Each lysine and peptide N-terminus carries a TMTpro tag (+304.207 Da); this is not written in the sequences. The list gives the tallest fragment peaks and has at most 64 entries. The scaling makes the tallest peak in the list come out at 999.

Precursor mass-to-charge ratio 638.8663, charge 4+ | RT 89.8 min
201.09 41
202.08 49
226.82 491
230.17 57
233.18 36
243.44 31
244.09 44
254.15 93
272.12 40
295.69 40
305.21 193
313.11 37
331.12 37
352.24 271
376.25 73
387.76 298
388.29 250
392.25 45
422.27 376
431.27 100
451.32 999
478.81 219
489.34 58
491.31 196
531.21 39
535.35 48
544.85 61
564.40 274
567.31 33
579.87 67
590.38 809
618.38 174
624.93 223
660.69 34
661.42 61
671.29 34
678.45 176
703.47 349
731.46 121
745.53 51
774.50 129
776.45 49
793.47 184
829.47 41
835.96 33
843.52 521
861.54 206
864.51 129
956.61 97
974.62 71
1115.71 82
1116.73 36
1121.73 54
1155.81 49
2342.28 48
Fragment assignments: 451.32 = y1 +K; 564.40 = y2 +L; 678.45 = y3 +N; 793.47 = y4 +D; 864.51 = y5 +A; 392.25 = b1 +S; 491.31 = b2 +V; 590.38 = b3 +V; 703.47 = b4 +L; 774.50 = b5 +A; 861.54 = b6 +S; 974.62 = b7 +L; 661.42 = y3-NH3; 776.45 = y4-NH3; 843.52 = b6-H2O; 956.61 = b7-H2O; 201.09 = int(AE); 202.08 = int(SN); 244.09 = int(NE); 272.12 = int(AAE); 313.11 = int(ESN-H2O); 331.12 = int(ESN); 305.21 = whole tag
Candidate sequences:
1) SVVLASLLAAESNEADNLK	0.99
Modifications: only the fixed ones | Intensity explained: 57% | Cleavages seen: 12 of 18 | Taxon: Bdellovibrio bacteriovorus | Observed mass: 2551.436 Da

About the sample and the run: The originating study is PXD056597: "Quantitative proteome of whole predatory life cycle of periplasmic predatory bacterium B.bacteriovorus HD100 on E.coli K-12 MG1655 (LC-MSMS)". organism=Bdellovibrio bacteriovorus HD100. Sample details: strain: HD100 and K-12 MG1655; material: cell pellet; genotype: wild type; medium: Ca/HEPES buffer. The protein sample was treated with trypsin for digestion. Acquired on Orbitrap Fusion Lumos.